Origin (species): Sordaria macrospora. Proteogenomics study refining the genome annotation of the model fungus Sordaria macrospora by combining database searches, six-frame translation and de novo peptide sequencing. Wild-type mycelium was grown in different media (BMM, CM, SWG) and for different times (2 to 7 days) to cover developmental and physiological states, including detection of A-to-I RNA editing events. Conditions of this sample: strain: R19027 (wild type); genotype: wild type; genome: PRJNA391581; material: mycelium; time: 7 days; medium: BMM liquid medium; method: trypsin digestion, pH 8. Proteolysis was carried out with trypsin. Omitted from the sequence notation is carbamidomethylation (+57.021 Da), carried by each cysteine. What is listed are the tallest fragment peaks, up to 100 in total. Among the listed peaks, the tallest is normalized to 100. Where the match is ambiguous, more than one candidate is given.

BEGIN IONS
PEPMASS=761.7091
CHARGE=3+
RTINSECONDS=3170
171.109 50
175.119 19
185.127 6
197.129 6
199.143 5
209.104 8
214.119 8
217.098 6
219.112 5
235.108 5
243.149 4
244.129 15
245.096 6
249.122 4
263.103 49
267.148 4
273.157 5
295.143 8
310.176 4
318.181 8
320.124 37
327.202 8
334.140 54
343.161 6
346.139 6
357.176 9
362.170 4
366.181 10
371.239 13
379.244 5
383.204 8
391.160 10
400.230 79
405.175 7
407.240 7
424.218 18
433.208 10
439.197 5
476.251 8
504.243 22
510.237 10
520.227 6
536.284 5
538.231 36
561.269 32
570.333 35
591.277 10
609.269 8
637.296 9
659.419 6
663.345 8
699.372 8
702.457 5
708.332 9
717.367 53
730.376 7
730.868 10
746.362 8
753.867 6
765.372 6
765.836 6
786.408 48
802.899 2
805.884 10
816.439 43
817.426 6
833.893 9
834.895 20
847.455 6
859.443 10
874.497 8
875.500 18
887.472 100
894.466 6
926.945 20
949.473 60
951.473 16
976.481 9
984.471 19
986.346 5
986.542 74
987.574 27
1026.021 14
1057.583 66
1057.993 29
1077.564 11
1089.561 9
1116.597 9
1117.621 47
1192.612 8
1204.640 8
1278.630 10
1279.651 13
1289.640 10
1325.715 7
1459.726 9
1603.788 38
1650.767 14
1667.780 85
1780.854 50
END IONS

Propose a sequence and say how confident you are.
  AVFDALGSPM[+15.9949]SNKYSEGLPGAR [secure]

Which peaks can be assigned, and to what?
175.12,y1
400.23,y4
570.33,y6
699.37,y7
786.41,y8
949.47,y9
1077.56,y10
1278.63,y12
833.89,y16++
318.18,b3
433.21,b4
504.24,b5
383.20,y4-NH3
476.25,a5
Likely co-fragmented peptide: GDFFAVAVGVHNYK (2+), giving y2 310.18, b3 320.12, y3 424.22, b5 538.23, b6 637.30, b7 708.33, y6 717.37, y7 816.44, y8 887.47, y9 986.54, y11 1204.64